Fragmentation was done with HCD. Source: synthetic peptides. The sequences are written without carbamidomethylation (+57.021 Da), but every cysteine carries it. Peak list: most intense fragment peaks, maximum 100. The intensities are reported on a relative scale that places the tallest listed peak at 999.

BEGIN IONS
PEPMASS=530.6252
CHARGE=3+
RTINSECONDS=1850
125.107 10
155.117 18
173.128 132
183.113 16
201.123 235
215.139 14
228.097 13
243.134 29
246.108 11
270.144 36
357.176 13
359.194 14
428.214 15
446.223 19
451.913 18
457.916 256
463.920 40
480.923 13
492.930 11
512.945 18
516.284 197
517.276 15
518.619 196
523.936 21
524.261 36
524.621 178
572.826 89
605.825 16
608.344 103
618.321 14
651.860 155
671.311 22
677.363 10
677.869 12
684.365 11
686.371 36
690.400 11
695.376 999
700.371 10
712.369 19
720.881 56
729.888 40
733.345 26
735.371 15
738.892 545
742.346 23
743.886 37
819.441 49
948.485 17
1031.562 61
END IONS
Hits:
1) LSSSAIPHLHSEALK | 99%
Calculated monoisotopic mass: 1588.8573 Da
Precursor error: -2.2 ppm
Explained intensity: 75%
Observed mass: 1588.854 Da
Order taken from the database: P7-L9, H10-K15
Annotation:
y6: 684.365
y9: 1031.562
y9^2+: 516.284
y10^2+: 572.826
y11^2+: 608.344
y12^2+: 651.860
y13^2+: 695.376
y13^3+: 463.920
y14^2+: 738.892
y14^3+: 492.930
b2: 201.123
b5: 446.223
y13-H2O^2+: 686.371
y14-H2O^2+: 729.888
b2-H2O: 183.113
b3-H2O: 270.144
b4-H2O: 357.176
b5-H2O: 428.214
a2: 173.128
precursor-H2O^3+: 524.621
int. SSA-H2O: 228.097
int. SSA: 246.108
int. SSAI: 359.194